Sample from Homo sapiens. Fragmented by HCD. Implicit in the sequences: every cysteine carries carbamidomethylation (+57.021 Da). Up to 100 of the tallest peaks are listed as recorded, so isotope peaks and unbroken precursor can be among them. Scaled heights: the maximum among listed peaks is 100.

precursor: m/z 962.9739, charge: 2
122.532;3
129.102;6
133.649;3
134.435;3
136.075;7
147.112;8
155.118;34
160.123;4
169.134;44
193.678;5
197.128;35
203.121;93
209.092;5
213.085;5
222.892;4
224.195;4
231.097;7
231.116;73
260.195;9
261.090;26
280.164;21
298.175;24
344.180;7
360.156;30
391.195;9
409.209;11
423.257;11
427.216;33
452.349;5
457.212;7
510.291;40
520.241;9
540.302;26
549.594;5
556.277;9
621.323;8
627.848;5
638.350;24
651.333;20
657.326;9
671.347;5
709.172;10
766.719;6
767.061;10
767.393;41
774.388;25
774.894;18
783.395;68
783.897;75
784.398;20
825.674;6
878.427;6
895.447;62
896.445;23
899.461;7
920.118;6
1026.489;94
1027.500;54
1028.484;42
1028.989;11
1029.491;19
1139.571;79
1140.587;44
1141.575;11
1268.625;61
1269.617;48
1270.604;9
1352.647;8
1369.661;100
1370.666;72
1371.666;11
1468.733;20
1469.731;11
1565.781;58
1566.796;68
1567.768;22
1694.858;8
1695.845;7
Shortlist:
* VMEPVTELMQEQSYLK: 0.99
Calculated monoisotopic mass: 1923.9322 Da; Bond coverage: 14 of 15; From protein: Protein ITPRID2 (ITPRID2, P28290); Taxon: Homo sapiens; Measured neutral mass: 1923.933 Da; Residues whose order the peaks leave open: V1-M2
Assignments:
mz,ion
147.112,y1
260.195,y2
423.257,y3
510.291,y4
638.350,y5
767.393,y6
895.447,y7
1026.489,y8
1139.571,y9
1268.625,y10
1369.661,y11
1468.733,y12
1565.781,y13
783.395,y13²⁺
231.116,b2
360.156,b3
457.212,b4
556.277,b5
657.326,b6
899.461,b8
129.102,y1-H2O
621.323,y5-NH3
878.427,y7-NH3
1352.647,y11-NH3
774.388,y13-H2O²⁺
203.121,a2
169.134,int. PV-CO
197.128,int. PV
213.085,int. TE-H2O
231.097,int. TE
261.090,int. ME
280.164,int. PVT-H2O
298.175,int. PVT
344.180,int. TEL
427.216,int. EPVT
540.302,int. PVTEL
136.075,Y immonium
774.894,y13-H2O²⁺+i
783.897,y13²⁺+i
784.398,y13²⁺+2i
896.445,y7+i
1027.500,y8+i
1370.666,y11+i
1371.666,y11+2i
1469.731,y12+i
1566.796,y13+i